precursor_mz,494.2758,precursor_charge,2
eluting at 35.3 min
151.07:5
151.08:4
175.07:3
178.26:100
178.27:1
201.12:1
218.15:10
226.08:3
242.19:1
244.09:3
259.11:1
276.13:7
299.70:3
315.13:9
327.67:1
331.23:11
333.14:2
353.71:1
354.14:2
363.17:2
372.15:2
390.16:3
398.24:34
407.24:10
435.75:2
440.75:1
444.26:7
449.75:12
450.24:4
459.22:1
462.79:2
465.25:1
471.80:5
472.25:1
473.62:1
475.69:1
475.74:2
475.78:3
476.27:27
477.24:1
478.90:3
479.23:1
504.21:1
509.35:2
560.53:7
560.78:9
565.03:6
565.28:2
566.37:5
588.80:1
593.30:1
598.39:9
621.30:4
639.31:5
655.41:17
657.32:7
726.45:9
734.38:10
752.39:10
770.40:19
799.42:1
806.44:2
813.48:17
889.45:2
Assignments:
b2	175.07
y2-NH3	201.12
y2	218.15
LK internal	242.19
b3-H2O	244.09
y6²⁺	299.70
b4-H2O	315.13
y3	331.23
b4	333.14
b5-H2O	372.15
b5	390.16
y9-H2O²⁺	398.24
y9²⁺	407.24
b10-H2O²⁺	440.75
b10²⁺	449.75
PGLLK internal	509.35
y6	598.39
b8-H2O	639.31
y7	655.41
b8	657.32
y8	726.45
b9-H2O	752.39
b9	770.40
y9	813.48
Leading candidate: SSSAGPGLLKA
Reliability: secure, 99%
Mods: none; Monoisotopic mass: 986.5397 Da; Mass error: -2.6 ppm; Cleavages seen: 7 of 10; Observed mass: 986.537 Da

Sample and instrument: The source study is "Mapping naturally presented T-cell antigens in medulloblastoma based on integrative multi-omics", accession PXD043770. The sample under study is from Homo sapiens. Sample details: material: brain tumor tissue; clinical group: medulloblastoma; extract: HLA class I immunoprecipitation (W6/32). Keep in mind that nobody digested this sample with a protease before measuring it. The mass spectrometer used was Orbitrap Fusion Lumos, with CID as the fragmentation method.